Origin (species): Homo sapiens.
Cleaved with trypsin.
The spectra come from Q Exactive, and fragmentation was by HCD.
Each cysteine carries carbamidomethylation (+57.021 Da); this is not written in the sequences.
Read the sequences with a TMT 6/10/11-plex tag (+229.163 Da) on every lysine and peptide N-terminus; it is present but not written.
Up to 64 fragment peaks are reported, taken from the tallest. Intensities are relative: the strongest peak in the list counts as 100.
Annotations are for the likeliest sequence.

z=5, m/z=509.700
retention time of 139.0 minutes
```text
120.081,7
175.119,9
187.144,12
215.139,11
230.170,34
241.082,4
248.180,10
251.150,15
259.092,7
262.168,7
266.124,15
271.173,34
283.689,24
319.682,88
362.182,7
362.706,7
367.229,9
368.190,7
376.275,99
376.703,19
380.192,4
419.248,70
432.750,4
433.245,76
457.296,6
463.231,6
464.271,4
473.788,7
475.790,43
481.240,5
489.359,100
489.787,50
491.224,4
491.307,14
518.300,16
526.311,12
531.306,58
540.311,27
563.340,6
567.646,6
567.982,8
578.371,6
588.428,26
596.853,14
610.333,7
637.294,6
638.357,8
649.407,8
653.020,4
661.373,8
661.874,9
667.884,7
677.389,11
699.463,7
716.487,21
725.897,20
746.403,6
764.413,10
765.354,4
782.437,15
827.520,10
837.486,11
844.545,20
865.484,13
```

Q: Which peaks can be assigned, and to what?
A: y2 at 489.36 | y1 at 376.28 | b3++ at 319.68 | b6++ at 433.25 | b8-H2O++ at 531.31 | b7++ at 489.79 | cleaved tag at 230.17 | b8++ at 540.31 | y3 at 588.43 | y4 at 716.49 | y5 at 844.55 | b11++ at 725.90 | b5++ at 376.70 | b12++ at 782.44 | int(HQ) at 266.12 | int(LH) at 251.15 | b9++ at 596.85 | y6++ at 491.31 | b6 at 865.48 | int(IT-CO) at 187.14 | a6 at 837.49 | int(IT) at 215.14 | y5-NH3 at 827.52 | b1 at 367.23 | b10++ M+1 at 661.87 | b13+++ M+1 at 567.98 | b3 at 638.36 | b10++ at 661.37 | y9-H2O++ at 667.88 | b5-NH3++ at 368.19 | b14+++ at 610.33 | y4-NH3 at 699.46 | int(EE) at 259.09 | b2++ at 262.17 | int(ELH-H2O) at 362.18 | b13+++ at 567.65 | int(EE-H2O) at 241.08 | b15+++ at 653.02 | int(ELH) at 380.19

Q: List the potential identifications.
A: HRN[+0.9840]GGLITLEELHQQVLK (confidence 0.99)

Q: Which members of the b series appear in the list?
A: b1, b2, b3, b5, b6, b7, b8, b9, b10, b11, b12, b13, b14 and b15.

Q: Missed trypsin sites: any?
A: 1, after R2.

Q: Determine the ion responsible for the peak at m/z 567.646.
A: The peak at m/z 567.646 comes from b13+++, that is, the first 13 residues (HRNGGLITLEELH), charge 3+.